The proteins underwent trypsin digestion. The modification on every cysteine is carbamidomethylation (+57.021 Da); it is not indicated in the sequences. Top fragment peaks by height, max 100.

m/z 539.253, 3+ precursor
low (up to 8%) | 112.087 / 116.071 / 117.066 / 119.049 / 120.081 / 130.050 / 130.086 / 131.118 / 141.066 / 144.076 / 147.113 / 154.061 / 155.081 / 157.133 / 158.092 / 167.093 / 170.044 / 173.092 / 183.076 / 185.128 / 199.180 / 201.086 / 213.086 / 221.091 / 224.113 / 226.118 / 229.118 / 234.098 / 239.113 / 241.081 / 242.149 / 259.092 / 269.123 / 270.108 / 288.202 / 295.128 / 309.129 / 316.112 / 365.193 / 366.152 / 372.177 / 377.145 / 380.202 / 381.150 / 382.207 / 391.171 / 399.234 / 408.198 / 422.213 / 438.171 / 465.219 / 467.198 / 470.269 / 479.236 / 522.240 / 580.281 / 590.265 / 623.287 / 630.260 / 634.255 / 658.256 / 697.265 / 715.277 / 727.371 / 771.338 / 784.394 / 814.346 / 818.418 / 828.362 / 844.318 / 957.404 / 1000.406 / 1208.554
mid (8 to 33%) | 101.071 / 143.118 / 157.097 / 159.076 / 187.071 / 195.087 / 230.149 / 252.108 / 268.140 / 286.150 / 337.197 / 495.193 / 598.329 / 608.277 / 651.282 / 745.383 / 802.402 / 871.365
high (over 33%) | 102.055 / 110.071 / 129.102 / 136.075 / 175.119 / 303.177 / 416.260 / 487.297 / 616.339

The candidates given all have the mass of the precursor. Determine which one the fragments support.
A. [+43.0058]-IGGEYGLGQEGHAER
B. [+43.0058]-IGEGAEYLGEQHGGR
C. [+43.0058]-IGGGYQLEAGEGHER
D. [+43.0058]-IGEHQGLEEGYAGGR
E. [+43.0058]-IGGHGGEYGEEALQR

[+43.0058]-IGGHGGEYGEEALQR (E). b and y ions matched: 2 for A, 2 for B, 2 for C, 4 for D and 16 for E.

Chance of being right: 90%
Peak assignments: Q immonium (101.071), E immonium (102.055), H immonium (110.071), R-NH3 immonium (112.087), a1 (129.102), Y immonium (136.075), b1 (157.097), int(AL-CO) (157.133), y1-NH3 (158.092), int(GE-CO) (159.076), int(GH-CO) (167.093), int(EA-CO) (173.092), y1 (175.119), int(EA-H2O) (183.076), int(AL) (185.128), int(GE) (187.071), int(GH) (195.087), int(EA) (201.086), int(YG) (221.091), int(EE-H2O) (241.081), int(LQ) (242.149), int(GGH) (252.108), int(EE) (259.092), y2-NH3 (286.150), y2 (303.177), int(GGHG) (309.129), int(GEE) (316.112), a4 (380.202), int(HGGE) (381.150), y3-NH3 (399.234), b4 (408.198), y3 (416.260), b5 (465.219), y4-NH3 (470.269), y4 (487.297), b6 (522.240), y5-H2O (598.329), y5 (616.339), a7 (623.287), b7 (651.282), y6-H2O (727.371), y6 (745.383), y7-H2O (784.394), y7 (802.402), b8 (814.346), b9 (871.365), b10 (1000.406), y11 (1208.554)